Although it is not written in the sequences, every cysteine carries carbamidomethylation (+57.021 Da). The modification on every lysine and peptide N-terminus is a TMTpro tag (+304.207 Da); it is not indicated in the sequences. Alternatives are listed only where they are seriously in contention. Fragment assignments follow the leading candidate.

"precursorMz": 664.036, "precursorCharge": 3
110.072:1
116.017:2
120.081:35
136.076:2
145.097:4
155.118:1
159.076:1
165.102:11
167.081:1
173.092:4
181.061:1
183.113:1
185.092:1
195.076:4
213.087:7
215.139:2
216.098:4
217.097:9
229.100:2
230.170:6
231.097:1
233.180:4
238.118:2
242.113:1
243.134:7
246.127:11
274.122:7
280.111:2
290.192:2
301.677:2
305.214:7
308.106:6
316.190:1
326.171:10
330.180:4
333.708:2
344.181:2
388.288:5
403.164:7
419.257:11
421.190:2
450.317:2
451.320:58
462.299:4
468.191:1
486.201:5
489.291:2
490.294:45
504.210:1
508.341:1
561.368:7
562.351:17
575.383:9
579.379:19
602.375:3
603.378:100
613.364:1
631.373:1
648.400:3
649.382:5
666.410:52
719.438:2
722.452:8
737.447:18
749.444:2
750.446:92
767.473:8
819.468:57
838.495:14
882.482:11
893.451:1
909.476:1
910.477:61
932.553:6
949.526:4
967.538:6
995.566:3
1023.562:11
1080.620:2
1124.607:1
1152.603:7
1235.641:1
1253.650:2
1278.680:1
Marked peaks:
451.32 y1 +K
579.38 y2 +Q
290.19 y2++
666.41 y3 +S
333.71 y3++
737.45 y4 +A
838.50 y5 +T
967.54 y6 +E
1080.62 y7 +L
419.26 b1 +N
490.29 b2 +A
603.38 b3 +L
750.45 b4 +F
910.48 b5 +C
1023.56 b6 +L
1152.60 b7 +E
1253.65 b8 +T
561.37 y2-H2O
562.35 y2-NH3
648.40 y3-H2O
649.38 y3-NH3
719.44 y4-H2O
949.53 y6-H2O
893.45 b5-NH3
1235.64 b8-H2O
462.30 a2
575.38 a3
722.45 a4
882.48 a5
995.57 a6
1124.61 a7
145.10 int(TA-CO)
159.08 int(AS)
173.09 int(TA)
213.09 int(ET-H2O)
215.14 int(LE-CO)
216.10 int(SQ)
231.10 int(ET)
243.13 int(LE)
246.13 int(CL-CO)
274.12 int(CL)
280.11 int(FC-CO)
308.11 int(FC)
326.17 int(LET-H2O)
344.18 int(LET)
403.16 int(CLE)
421.19 int(LFC)
504.21 int(CLET)
120.08 imm F
305.21 cleaved tag
Proposed sequence: NALFCLETASQK (99%)
Formula: C75[13C]14H146N18[15N]4O26S
Matched intensity: 82%
Bond coverage: 11 of 11
Organism: Python bivittatus
Neutral mass: 1989.086 Da
Order not shown by the fragments: none

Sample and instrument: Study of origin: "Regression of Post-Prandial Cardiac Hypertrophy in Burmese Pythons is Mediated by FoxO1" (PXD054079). The sample was obtained from Python bivittatus. Experimental condition: material: heart ventricle tissue; mixed: pooled feeding timepoints (TMT multiplex). Proteins were cut into peptides with trypsin. MS/MS acquired on Q Exactive HF-X. The peak lists were processed by MaxQuant, which moves fragments of known charge to their 1+ m/z.